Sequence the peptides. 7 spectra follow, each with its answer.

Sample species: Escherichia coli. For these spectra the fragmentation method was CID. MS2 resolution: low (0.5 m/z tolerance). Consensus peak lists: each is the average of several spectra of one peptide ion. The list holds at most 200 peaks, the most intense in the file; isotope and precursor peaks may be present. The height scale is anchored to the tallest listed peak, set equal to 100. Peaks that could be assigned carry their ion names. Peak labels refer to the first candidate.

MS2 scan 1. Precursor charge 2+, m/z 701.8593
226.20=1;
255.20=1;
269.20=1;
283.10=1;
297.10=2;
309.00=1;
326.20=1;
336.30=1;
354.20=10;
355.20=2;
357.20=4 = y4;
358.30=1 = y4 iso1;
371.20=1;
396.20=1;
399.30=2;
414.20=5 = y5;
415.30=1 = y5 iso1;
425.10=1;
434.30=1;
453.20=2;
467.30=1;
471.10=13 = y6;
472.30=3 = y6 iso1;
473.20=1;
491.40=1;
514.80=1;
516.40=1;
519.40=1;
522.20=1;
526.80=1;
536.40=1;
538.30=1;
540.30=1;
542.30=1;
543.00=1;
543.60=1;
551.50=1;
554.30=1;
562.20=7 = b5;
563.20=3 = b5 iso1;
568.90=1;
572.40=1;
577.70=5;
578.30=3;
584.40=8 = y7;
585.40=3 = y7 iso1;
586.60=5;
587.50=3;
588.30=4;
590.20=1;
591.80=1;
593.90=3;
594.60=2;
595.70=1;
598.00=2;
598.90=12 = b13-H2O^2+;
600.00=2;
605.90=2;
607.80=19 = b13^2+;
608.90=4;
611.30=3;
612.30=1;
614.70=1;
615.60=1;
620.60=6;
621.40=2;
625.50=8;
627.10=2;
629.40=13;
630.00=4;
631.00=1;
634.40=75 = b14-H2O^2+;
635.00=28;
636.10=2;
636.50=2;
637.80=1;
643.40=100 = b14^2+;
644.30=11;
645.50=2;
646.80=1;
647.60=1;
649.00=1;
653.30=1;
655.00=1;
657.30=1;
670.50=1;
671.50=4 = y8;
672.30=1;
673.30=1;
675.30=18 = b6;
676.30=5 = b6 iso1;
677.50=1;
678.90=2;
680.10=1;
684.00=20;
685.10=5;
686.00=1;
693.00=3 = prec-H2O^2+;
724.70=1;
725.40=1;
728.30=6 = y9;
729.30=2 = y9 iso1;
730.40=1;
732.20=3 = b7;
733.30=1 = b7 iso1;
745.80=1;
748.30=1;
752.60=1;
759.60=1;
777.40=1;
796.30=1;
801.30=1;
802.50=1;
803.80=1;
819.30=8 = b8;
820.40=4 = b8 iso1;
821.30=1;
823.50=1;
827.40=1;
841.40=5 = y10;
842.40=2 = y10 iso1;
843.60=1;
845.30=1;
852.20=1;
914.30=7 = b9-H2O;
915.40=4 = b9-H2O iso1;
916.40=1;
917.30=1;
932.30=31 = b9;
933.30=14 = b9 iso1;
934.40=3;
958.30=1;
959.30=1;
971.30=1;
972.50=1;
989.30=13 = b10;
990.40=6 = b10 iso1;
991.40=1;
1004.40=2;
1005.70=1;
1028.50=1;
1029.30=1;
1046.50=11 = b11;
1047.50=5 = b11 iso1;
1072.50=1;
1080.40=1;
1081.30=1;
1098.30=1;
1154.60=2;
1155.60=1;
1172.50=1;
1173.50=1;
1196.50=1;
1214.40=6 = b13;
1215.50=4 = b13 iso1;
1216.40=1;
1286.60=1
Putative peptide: HGGFYLGSIGGPAAV
Confidence in the match: very high
Mods: none

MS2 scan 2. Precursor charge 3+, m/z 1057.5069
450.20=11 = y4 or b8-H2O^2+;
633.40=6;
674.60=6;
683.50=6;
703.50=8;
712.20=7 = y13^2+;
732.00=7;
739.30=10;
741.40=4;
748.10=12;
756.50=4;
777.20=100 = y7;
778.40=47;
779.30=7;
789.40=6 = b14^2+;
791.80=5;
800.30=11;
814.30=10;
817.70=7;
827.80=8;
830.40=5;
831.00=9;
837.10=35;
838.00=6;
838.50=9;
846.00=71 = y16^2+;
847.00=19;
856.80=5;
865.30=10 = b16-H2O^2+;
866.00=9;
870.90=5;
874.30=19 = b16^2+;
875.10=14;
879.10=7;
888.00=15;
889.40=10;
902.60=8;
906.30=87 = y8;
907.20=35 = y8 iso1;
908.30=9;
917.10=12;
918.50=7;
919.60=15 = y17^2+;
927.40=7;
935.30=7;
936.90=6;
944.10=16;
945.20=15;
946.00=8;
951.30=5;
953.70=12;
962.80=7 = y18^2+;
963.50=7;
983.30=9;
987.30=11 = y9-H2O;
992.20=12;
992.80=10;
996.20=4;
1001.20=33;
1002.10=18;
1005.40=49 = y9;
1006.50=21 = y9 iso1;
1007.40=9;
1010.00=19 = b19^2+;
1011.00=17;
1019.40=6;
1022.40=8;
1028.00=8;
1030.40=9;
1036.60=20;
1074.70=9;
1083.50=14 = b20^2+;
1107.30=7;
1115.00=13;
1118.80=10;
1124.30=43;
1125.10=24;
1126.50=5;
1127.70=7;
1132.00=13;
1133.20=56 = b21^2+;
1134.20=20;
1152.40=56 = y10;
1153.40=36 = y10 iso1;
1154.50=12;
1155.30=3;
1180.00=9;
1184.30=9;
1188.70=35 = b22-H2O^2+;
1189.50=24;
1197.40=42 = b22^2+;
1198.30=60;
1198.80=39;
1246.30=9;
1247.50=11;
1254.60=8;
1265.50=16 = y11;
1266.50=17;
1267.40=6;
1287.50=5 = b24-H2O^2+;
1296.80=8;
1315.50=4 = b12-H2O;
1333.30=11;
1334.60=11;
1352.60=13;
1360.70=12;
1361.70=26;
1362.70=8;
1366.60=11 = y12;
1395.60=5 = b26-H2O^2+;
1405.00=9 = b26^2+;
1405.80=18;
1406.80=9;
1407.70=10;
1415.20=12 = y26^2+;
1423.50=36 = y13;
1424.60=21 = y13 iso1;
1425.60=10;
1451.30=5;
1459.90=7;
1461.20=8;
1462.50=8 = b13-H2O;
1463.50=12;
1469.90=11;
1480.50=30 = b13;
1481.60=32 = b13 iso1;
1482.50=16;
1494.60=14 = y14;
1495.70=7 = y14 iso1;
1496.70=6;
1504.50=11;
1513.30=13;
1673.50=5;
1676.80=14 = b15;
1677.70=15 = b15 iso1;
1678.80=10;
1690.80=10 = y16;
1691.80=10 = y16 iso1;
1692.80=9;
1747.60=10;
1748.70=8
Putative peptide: LIDYGFHAPTMSFPVAGTLM(ox)VEPTESESK
Confidence in the match: very high
Mods: oxidation on M20

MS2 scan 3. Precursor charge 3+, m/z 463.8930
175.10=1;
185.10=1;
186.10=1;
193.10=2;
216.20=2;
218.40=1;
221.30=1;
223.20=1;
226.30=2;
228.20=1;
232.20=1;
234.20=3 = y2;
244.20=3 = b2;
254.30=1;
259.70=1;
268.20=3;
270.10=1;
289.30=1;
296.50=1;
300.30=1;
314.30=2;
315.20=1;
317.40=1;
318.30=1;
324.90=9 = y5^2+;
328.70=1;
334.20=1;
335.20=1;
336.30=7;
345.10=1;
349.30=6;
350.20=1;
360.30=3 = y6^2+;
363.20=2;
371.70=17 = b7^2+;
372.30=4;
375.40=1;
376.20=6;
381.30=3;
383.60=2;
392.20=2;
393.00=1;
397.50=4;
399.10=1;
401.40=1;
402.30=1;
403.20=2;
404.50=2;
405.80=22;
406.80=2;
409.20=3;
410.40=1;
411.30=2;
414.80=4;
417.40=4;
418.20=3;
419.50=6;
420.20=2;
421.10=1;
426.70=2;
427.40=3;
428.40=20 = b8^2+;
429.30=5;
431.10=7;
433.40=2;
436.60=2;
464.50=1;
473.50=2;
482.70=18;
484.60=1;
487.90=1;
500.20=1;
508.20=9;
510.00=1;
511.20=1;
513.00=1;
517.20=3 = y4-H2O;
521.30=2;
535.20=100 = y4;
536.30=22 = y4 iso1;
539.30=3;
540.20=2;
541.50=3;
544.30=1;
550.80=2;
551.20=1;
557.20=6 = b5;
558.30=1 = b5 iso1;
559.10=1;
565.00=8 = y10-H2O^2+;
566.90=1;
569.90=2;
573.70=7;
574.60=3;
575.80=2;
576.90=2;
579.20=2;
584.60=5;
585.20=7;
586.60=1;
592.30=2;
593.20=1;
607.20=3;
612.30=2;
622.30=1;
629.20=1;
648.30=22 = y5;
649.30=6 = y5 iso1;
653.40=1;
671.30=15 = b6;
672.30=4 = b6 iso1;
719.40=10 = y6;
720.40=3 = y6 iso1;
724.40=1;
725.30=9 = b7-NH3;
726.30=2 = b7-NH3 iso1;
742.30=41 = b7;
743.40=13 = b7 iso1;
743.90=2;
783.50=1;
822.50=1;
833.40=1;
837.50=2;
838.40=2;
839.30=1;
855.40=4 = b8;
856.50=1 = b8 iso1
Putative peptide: NEAELNALWDSK
Confidence in the match: very high
Mods: none

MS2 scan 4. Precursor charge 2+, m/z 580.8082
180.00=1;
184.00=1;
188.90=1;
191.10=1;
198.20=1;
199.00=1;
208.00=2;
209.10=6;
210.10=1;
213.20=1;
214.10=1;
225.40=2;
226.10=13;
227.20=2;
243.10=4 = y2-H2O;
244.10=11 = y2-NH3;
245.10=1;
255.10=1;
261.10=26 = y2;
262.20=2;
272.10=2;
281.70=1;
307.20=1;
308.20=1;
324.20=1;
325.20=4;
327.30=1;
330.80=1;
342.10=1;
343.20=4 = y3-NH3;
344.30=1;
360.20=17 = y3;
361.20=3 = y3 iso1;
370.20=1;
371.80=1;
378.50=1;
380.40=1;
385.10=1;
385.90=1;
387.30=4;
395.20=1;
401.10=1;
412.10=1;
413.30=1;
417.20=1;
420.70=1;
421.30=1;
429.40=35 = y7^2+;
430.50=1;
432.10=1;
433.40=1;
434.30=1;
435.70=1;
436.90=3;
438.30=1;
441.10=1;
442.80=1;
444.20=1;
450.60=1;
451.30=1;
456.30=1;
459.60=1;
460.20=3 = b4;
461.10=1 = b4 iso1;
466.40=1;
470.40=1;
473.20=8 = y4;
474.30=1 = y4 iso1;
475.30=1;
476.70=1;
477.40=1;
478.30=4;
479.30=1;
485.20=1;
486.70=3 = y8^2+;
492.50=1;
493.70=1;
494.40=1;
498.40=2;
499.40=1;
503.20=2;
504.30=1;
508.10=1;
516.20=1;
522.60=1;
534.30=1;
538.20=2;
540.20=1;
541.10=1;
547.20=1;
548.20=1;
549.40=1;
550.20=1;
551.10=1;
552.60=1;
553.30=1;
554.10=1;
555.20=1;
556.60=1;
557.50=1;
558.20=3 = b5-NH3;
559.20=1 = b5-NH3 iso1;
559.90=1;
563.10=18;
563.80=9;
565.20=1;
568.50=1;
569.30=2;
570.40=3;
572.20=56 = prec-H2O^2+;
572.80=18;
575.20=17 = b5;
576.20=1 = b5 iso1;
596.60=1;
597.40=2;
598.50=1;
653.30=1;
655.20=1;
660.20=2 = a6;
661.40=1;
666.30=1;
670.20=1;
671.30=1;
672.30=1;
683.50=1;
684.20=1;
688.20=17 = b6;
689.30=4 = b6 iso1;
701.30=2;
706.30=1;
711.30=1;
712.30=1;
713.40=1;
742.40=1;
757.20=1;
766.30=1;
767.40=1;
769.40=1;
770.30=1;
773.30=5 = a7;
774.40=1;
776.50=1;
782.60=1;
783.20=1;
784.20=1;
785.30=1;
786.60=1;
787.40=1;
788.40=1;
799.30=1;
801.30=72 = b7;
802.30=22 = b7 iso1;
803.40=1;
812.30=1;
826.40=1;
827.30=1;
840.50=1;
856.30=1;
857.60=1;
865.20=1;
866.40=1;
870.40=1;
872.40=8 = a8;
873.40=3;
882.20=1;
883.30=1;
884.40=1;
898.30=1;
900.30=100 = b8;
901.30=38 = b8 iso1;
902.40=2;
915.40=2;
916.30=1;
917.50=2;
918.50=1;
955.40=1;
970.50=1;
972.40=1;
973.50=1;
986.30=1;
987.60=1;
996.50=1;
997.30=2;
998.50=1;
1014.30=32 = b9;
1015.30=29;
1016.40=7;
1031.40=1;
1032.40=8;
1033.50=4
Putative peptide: GMDRDIIVNK
Confidence in the match: very high
Mods: none

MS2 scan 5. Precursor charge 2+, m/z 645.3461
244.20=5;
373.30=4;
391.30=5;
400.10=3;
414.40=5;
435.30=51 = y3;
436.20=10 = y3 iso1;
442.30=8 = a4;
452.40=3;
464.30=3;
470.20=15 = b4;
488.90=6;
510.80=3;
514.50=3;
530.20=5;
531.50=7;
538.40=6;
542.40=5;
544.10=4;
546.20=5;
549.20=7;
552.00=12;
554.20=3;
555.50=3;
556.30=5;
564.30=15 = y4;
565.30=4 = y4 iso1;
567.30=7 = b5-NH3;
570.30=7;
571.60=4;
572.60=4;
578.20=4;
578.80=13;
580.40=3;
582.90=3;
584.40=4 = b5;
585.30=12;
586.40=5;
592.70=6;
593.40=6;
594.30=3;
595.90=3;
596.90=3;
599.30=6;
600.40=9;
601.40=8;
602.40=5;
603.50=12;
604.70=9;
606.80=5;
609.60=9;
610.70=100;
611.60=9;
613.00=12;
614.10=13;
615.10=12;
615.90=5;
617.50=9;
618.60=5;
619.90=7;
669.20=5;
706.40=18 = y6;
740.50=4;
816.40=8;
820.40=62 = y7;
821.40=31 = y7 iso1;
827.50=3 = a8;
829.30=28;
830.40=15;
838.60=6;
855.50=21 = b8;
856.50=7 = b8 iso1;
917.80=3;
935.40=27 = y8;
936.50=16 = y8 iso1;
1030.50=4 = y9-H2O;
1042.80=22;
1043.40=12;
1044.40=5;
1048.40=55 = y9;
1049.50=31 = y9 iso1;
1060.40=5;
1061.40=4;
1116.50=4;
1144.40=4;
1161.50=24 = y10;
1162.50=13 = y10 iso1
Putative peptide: KLLDNAAEPYR
Confidence in the match: very high
Mods: none

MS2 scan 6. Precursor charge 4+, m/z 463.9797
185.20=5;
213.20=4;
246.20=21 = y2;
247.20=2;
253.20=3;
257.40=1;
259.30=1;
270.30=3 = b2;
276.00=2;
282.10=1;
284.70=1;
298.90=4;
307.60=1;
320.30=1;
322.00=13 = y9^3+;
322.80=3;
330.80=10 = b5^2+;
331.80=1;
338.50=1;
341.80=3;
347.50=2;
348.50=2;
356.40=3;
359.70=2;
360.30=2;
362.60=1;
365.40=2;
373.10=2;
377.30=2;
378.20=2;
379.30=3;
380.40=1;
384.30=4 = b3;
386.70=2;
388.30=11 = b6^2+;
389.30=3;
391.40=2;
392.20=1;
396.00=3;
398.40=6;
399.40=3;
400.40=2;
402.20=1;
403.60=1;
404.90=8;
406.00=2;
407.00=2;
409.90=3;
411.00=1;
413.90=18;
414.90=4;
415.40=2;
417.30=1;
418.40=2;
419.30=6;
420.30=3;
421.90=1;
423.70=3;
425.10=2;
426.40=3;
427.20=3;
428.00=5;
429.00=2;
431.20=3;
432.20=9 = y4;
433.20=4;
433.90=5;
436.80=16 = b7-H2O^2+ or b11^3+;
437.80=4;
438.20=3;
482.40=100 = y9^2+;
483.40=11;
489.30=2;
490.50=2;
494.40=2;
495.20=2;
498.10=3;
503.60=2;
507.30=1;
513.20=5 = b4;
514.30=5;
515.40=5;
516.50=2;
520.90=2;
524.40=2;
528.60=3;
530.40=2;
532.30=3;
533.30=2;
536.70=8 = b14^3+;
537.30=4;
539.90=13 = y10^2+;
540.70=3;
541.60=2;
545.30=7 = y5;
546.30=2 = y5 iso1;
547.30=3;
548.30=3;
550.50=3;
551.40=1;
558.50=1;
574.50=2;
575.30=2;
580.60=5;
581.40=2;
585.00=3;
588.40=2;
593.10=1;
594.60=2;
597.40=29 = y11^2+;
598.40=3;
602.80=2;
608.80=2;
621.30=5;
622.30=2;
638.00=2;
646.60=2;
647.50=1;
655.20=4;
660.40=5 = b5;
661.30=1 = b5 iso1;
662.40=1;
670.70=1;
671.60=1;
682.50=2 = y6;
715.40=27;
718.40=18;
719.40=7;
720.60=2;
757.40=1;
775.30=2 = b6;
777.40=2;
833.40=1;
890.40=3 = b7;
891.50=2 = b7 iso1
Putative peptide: LRNEM(ox)DDPALHIADAR
Confidence in the match: very high
Mods: oxidation on M5

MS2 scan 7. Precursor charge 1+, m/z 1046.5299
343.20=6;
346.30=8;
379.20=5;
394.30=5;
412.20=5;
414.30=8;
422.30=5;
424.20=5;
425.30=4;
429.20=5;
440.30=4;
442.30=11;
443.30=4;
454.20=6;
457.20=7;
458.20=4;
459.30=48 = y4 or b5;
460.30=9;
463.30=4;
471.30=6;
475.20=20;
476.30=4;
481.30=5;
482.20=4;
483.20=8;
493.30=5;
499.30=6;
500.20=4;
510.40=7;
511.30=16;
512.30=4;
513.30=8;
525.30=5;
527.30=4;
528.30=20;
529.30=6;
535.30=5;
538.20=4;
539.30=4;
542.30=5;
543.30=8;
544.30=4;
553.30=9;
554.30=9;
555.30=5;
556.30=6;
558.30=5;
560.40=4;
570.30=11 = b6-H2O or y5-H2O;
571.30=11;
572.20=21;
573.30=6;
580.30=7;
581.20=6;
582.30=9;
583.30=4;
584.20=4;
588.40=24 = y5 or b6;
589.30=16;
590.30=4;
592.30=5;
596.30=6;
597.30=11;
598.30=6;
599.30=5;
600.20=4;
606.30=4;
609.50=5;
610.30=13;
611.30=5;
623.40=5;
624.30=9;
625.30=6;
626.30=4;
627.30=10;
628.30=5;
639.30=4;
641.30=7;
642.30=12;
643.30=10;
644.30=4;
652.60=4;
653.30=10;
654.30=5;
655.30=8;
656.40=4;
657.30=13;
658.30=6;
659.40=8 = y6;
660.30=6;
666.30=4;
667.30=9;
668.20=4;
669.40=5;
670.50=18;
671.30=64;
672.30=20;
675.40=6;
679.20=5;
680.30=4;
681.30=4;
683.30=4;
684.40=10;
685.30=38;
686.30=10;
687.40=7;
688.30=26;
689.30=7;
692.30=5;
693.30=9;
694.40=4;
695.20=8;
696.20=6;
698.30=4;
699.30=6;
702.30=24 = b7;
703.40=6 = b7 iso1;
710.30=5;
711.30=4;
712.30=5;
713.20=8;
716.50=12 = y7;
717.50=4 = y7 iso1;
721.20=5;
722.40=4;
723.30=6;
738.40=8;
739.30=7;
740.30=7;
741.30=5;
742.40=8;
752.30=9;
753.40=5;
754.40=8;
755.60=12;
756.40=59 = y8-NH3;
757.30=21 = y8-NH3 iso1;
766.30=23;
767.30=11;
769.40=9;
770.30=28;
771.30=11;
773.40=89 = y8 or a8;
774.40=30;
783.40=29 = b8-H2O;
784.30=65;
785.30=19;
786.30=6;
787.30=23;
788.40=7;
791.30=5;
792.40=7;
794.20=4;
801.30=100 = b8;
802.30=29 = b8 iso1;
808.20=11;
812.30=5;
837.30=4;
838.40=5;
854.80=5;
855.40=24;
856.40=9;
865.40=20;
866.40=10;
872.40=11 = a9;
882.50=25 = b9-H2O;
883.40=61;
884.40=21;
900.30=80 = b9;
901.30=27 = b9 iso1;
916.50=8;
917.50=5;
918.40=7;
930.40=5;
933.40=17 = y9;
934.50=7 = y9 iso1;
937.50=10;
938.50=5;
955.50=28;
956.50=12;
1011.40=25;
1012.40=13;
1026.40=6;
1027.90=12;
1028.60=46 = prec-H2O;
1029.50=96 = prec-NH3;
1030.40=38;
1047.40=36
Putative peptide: IC(cam)GGAENVVK
Confidence in the match: very high
Mods: carbamidomethylation on C2